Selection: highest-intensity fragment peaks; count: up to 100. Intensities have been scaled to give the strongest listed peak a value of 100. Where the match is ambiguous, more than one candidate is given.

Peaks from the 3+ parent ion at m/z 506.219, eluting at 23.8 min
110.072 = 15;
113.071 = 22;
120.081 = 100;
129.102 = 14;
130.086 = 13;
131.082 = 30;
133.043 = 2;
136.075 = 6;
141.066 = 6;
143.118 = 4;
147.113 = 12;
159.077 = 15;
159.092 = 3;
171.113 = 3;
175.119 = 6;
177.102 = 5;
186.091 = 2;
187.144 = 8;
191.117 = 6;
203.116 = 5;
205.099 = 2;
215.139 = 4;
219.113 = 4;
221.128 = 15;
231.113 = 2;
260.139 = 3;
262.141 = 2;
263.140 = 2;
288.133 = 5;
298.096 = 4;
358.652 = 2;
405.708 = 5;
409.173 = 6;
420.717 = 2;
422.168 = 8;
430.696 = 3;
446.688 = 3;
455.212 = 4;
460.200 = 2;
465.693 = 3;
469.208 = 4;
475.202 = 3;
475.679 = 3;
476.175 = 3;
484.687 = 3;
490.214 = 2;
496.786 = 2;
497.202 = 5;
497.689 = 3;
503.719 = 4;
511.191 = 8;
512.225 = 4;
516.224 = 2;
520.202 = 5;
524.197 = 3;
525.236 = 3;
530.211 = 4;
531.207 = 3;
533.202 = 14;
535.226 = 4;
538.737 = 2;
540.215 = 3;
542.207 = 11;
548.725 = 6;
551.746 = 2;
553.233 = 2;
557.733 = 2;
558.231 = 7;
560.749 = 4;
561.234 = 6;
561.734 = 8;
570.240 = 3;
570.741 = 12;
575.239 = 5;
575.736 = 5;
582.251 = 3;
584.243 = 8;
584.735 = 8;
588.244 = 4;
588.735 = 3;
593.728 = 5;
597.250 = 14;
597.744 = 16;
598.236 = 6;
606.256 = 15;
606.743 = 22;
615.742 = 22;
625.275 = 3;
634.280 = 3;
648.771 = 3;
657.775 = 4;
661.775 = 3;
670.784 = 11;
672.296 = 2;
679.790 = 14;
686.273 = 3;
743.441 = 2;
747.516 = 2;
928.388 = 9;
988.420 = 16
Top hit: GTFATLSELHC(cam)DK, carrying a calcium ion in place of two protons (+37.947 Da) at an undetermined site - very likely
Precursor neutral mass: 1515.635 Da
Interpreted peaks:
120.081,immonium F
131.082,a2+
597.744,y10-NH3++
606.256,y10++
110.072,immonium H
159.077,b2+
679.790,y11++
129.102,y1-H2O+
597.250,y10-H2O++
130.086,y1-NH3+
570.741,y9++
147.113,y1+
670.784,y11-H2O++
542.207,y4-NH3+
422.168,y3+
187.144,internal TL-CO
561.734,y9-H2O++
191.117,internal FA-CO
141.066,b2-H2O+
288.133,b3-H2O+
298.096,internal HC(cam)
215.139,internal TL
219.113,internal FA
262.141,y2+
133.043,immonium C(cam)

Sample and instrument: The digestion used trypsin. Spectra from Q Exactive HF, fragmentation method HCD.